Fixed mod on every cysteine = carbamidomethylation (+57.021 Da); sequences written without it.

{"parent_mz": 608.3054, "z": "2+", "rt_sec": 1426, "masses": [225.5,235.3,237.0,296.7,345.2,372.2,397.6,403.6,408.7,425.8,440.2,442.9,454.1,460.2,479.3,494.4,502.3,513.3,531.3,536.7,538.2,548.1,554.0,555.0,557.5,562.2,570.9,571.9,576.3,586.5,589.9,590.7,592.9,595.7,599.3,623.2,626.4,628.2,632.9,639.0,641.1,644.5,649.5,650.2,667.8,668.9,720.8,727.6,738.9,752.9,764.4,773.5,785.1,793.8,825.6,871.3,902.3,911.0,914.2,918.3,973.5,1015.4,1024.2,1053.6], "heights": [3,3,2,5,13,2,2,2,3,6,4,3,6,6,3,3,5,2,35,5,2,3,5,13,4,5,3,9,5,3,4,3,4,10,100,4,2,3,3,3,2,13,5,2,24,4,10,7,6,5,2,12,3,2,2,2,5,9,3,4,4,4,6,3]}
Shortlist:
- QNAEEIADGLR - 0.99
Modified residues: none
Elemental formula: C49H82N16O20
Calculated monoisotopic mass: 1214.5891 Da
Error: +5.9 ppm
Explained intensity: 47%
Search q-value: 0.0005
Protein: DEAD-box ATP-dependent RNA helicase CshB (cshB, A0A2T5ILC8)
Protein's organism: Trichococcus patagoniensis
Measured neutral mass: 1214.596 Da
Peaks accounted for: y3 (345.2); y4 (460.2); y5 (531.3); y6 (644.5); y7 (773.5); y8 (902.3); y9 (973.5); b8 (871.3); y5-18 (513.3); y6-18 (626.4); b5-17 (555.0); parent-18^2 (599.3)

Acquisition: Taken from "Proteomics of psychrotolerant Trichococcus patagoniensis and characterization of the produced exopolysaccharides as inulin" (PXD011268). Organism(s): Trichococcus patagoniensis. Sample details: strain: DSM 18806T; material: cells; treatment: growth at 0 °C; extract: French press lysate, in-gel tryptic digest; fraction: gel slice c. The peptides result from digestion with trypsin. Recorded with CID fragmentation (instrument: LTQ Orbitrap). MS2 resolution: low (0.5 m/z tolerance).